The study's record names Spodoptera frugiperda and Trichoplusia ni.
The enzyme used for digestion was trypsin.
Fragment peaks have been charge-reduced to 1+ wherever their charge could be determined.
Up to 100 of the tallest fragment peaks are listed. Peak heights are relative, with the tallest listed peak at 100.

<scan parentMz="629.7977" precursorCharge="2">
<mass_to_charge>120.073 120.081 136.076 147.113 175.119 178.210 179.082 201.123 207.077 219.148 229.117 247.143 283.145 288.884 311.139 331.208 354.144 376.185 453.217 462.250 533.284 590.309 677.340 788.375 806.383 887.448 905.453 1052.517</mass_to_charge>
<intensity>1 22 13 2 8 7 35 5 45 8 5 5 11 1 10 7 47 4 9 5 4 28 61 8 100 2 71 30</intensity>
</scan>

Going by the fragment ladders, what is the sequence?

Precursor at m/z 629.7977 and 2+, hence neutral mass 1257.581 Da.

y series, reading in from the C-terminus, initial value water plus a proton (19.018):
y1 175.119: +156.101 = R
y? 331.208: +156.089 = tentatively R, or G + V, order unknown
y? 462.250: +131.042 = M
y? 533.284: +71.034 = A
y? 590.309: +57.025 = G
y? 677.340: +87.031 = S
y? 806.383: +129.043 = E
y? 905.453: +99.070 = V
y? 1052.517: +147.064 = F
MH+ minus the last y ion: 206.07 = Y with the terminal +43.01

In the b series, reading runs from the N-terminus and begins at a proton (1.007):
b1 207.077: +206.070 = Y with the terminal +43.01
b2 354.144: +147.067 = F
b3 453.217: +99.073 = V

Together the steps give [+43.0058]-YFVESGAM{156.089}R, with each open stretch written as its mass.

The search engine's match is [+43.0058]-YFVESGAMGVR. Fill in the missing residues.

Gap 156.089 -> GV (156.090)
Its calculated mass is 1257.581 Da, and the precursor gives 1257.581.

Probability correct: 90%
Marked peaks: y1 (175.12), y3 (331.21), y4 (462.25), y5 (533.28), y6 (590.31), y7 (677.34), y8 (806.38), y9 (905.45), y10 (1052.52), b1 (207.08), b2 (354.14), b3 (453.22), y8-H2O (788.38), y9-H2O (887.45), a1 (179.08), VE-CO internal (201.12), FV-CO internal (219.15), VE internal (229.12), FV internal (247.14), FVE internal (376.19), imm F (120.08), imm Y (136.08)